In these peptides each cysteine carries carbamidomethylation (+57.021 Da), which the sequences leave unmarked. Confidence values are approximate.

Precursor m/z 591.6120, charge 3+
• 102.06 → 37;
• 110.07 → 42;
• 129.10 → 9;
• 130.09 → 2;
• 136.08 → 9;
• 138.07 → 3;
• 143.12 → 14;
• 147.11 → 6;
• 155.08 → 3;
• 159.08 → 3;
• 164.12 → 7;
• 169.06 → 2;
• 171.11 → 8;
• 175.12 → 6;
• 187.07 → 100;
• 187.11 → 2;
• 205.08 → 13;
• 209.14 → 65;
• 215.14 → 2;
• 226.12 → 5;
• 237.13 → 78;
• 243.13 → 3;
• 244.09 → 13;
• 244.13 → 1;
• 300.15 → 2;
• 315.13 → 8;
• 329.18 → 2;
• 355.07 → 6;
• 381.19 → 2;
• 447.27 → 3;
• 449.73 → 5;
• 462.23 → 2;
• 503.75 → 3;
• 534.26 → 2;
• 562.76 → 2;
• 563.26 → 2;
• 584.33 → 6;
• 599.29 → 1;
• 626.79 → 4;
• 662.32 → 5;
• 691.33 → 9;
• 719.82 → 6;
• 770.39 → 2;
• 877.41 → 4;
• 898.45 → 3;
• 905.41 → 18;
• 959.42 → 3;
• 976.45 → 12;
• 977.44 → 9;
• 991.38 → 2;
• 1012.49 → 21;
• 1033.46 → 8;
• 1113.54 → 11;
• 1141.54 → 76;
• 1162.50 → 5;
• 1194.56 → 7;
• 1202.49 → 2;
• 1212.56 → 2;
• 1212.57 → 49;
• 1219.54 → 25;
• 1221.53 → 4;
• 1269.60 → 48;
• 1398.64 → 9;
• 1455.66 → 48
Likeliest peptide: HVPLHGEQNEAGEGLEG [near certain, 99%]
Molecular formula: C74H113N23O28 | Error: +0.9 ppm | Share of listed intensity explained: 79% | Backbone bonds with an ion: 12 of 16 | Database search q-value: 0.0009 | Organism: Trypanosoma brucei | Cleavage: one end was not made by the enzyme | Order not shown by the fragments: H1-V2, P3-L4, G6-E7, E16-G17
Matched peaks: y2 (205.08); b2 (237.13); b4 (447.27); b5 (584.33); b7 (770.39); b8 (898.45); b8^2 (449.73); b9 (1012.49); b10 (1141.54); b11 (1212.57); b12 (1269.60); b13 (1398.64); b14 (1455.66); y2-H2O (187.07); y3-H2O (300.15); b10-NH3^2 (562.76); b11-H2O (1194.56); b12-NH3^2 (626.79); b14-NH3^2 (719.82); a2 (209.14); a10 (1113.54); int. GL-CO (143.12); int. GL (171.11); int. LE-CO (215.14); int. LE (243.13); int. NE (244.09); int. GEQ (315.13); int. PLHGEQ (662.32); immonium E (102.06); immonium H (110.07)

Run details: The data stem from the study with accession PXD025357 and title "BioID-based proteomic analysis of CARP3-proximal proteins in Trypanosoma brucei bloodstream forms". Species: Trypanosoma brucei. Enzyme used for proteolysis: trypsin. The measurements were made on Q Exactive. Note that fragments of known charge are reported as if singly charged.